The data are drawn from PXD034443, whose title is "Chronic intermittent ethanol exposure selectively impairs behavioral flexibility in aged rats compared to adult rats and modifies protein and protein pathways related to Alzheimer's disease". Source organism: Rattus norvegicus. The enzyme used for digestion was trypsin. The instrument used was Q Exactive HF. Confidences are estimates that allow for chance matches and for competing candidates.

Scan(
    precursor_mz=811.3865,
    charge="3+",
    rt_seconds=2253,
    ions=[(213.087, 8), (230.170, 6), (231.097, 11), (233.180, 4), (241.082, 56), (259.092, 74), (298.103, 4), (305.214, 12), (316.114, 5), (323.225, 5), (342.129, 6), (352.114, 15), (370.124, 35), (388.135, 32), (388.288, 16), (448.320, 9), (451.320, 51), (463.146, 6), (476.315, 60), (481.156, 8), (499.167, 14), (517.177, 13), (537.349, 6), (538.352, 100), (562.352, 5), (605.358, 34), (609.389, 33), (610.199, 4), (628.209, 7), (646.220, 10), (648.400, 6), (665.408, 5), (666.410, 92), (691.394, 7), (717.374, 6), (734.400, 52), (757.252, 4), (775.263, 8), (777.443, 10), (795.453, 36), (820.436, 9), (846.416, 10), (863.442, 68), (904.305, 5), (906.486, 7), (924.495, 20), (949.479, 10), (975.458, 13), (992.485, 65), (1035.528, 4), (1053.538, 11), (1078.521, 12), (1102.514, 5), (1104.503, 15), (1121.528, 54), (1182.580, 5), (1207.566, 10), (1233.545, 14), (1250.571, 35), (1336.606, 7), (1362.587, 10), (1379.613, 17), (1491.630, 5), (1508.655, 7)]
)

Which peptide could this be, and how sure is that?
EEEEEEK[+304.2071]EEEEEEK[+304.2071] (very strong)

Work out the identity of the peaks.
[(259.092, "b2"), (241.082, "b2-H2O"), (451.320, "y1"), (370.124, "b3-H2O"), (388.135, "b3"), (499.167, "b4-H2O"), (517.177, "b4"), (305.214, "cleaved tag"), (1078.521, "y6-H2O"), (231.097, "a2"), (646.220, "b5"), (1207.566, "b7"), (949.479, "y5-H2O"), (820.436, "y4-H2O"), (775.263, "b6"), (628.209, "b5-H2O"), (1336.606, "b8"), (691.394, "y3-H2O"), (562.352, "y2-H2O"), (757.252, "b6-H2O")]

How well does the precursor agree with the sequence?
The computed m/z is 811.3826; the error is therefore +4.8 ppm.

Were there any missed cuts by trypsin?
1 missed: after K7.

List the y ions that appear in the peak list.
y1.

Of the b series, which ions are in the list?
b2, b3, b4, b5, b6, b7 and b8.